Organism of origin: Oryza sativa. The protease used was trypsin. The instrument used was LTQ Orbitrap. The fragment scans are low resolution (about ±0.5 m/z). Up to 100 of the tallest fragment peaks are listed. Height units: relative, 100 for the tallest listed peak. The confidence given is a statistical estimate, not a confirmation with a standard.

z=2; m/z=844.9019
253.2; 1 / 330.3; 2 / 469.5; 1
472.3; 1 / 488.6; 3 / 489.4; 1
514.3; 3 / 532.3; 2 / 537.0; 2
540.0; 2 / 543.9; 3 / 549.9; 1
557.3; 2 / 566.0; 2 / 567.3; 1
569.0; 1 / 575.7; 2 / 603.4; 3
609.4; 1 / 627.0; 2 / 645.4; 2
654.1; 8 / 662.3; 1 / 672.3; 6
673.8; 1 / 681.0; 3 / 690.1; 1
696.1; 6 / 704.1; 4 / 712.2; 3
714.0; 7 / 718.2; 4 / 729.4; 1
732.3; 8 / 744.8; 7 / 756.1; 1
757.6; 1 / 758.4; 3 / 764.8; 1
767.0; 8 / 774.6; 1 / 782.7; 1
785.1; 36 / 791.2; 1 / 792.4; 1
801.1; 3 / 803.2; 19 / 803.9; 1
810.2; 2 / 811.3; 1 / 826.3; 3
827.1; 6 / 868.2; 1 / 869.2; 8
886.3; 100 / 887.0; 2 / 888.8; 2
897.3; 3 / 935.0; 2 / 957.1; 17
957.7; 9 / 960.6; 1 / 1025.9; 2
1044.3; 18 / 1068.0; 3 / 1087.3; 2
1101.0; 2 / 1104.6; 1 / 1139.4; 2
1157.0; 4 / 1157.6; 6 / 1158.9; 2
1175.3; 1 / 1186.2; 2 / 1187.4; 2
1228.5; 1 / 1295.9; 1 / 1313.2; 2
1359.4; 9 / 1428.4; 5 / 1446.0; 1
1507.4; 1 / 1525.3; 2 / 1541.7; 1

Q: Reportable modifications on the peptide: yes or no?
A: The answer is no.

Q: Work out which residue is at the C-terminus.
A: Lysine, symbol K.

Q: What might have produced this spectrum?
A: TVESDLSAPADNLDNK
Probability: 99%

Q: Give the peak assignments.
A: 886.3 (y8), 785.1 (b8-H2O or y15-H2O^2), 803.2 (b8), 1044.3 (y10), 957.1 (y9), 1359.4 (y13), 732.3 (b7), 869.2 (y8-NH3), 744.8 (y14^2), 1157.6 (y11), 1428.4 (b14), 718.2 (y6), 704.1 (a7), 627.0 (b6-H2O), 1139.4 (y11-H2O), 645.4 (b6)

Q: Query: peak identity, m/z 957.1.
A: Peak m/z 957.1 -> y9: the last 9 residues (APADNLDNK), charge 1+.

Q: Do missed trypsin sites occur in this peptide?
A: The peptide contains none.

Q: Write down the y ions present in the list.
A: y6, y8, y9, y10, y11, y13 and y14.